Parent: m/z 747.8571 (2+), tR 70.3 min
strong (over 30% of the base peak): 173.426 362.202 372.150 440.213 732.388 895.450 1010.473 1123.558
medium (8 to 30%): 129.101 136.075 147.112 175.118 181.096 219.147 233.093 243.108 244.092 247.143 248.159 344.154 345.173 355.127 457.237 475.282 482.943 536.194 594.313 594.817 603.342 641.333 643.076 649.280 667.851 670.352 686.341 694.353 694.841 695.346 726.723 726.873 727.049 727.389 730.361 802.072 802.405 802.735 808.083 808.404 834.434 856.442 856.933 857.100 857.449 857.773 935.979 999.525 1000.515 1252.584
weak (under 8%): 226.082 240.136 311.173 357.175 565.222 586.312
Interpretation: AGNELDYEQINTK [near certain]
Modified residues: none; Backbone bonds with an ion: 10 of 12; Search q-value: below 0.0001; Source protein: Peptidase, S41 family (CLOSTASPAR_02614, C0D033); Species: [Clostridium] asparagiforme; Observed mass: 1493.700 Da; Stretches of unproven order: A1-N3
Peak assignments:
129.101,y1-H2O
136.075,imm. Y
147.112,y1
226.082,b3-NH3
243.108,b3
248.159,y2
344.154,a4
345.173,y3-NH3
355.127,b4-NH3
357.175,int NEL
362.202,y3
372.150,b4
457.237,int QINT
475.282,y4
536.194,int DYEQ
586.312,y5-NH3
603.342,y5
732.388,y6
895.450,y7
1010.473,y8
1123.558,y9

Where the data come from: Conditions of this sample: material: cell lysate; treatment: vehicle (DMSO); time: 4 h. The peptides result from digestion with trypsin. Instrument | Orbitrap Fusion.